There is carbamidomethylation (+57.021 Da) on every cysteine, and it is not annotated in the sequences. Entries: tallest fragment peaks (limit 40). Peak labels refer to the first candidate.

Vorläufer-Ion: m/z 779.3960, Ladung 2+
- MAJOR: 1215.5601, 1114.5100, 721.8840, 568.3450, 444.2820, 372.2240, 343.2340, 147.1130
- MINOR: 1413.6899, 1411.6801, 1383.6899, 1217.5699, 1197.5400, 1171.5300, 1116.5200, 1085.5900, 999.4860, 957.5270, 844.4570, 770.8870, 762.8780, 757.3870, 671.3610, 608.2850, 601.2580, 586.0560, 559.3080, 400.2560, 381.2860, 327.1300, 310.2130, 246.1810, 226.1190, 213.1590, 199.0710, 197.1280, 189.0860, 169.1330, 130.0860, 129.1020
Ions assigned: y1 (147.1130), y2 (246.1810), y3 (343.2340), y4 (444.2820), y5 (559.3080), y7 (844.4570), y9 (1085.5900), y11++ (671.3610), y12++ (721.8840), b5 (601.2580), b8 (999.4860), b9 (1114.5100), b10 (1215.5601), b10++ (608.2850), b12 (1411.6801), y1-H2O (129.1020), y1-NH3 (130.0860), b2-H2O (199.0710), b3-H2O (327.1300), b10-H2O (1197.5400), a2 (189.0860), a12 (1383.6899), precursor-NH3++ (770.8870), PV-CO internal (169.1330), PV internal (197.1280)
Sequence: DTQQQIREDTPVK
Confidence in the match: secure
Elemental formula: C64H108N20O25
Precursor error: -1.3 ppm
Bond coverage: 10 of 12
Order not fixed by the main ion series: R7-E8

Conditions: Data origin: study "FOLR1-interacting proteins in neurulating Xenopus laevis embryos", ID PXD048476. Sample origin: Xenopus laevis. Cleaved with trypsin. Tandem mass spectra were obtained on Q Exactive.